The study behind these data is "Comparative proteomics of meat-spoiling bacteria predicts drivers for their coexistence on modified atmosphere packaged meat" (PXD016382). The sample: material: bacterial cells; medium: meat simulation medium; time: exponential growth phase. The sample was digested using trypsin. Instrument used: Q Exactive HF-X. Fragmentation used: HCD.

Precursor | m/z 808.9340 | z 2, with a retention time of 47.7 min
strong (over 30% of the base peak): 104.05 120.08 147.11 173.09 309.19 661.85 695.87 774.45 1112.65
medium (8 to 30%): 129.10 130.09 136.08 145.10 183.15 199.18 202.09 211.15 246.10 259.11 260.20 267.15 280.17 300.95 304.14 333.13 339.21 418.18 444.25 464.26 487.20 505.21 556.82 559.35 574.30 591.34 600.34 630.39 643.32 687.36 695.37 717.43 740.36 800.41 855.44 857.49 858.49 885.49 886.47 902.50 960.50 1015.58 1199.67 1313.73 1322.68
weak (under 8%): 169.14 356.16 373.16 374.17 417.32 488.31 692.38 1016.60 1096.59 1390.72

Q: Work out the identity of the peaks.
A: y(11)+ 1112.65 | y(8)+ 774.45 | b(2)+ 173.09 | immonium M 104.05 | y(1)+ 147.11 | y(9)+ 902.50 | y(12)+ 1199.67 | internal-MN 246.10 | internal-MNS 333.13 | y(11)++ 556.82 | b(5)+ 505.21 | internal-NS 202.09 | y(9)-NH3+ 885.49 | y(13)+ 1313.73 | y(2)+ 260.20 | a(2)+ 145.10 | p-NH3++ 800.41 | y(1)-H2O+ 129.10 | b(4)+ 418.18 | y(10)+ 1015.58 | internal-PI 211.15 | y(1)-NH3+ 130.09 | b(5)-H2O+ 487.20 | internal-PIQ 339.21 | y(5)+ 559.35 | y(6)+ 630.39 | y(12)++ 600.34 | internal-PI-CO 183.15 | y(12)-H2O++ 591.34 | b(3)+ 304.14 | y(7)+ 717.43 | y(4)+ 488.31

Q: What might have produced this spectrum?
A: {"TAMNSPIQGSAADIIK": "confident"}

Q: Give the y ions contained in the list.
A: y1, y2, y4, y5, y6, y7, y8, y9, y10, y11, y12 and y13.

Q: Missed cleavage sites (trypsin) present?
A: None present.

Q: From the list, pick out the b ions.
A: b2, b3, b4 and b5.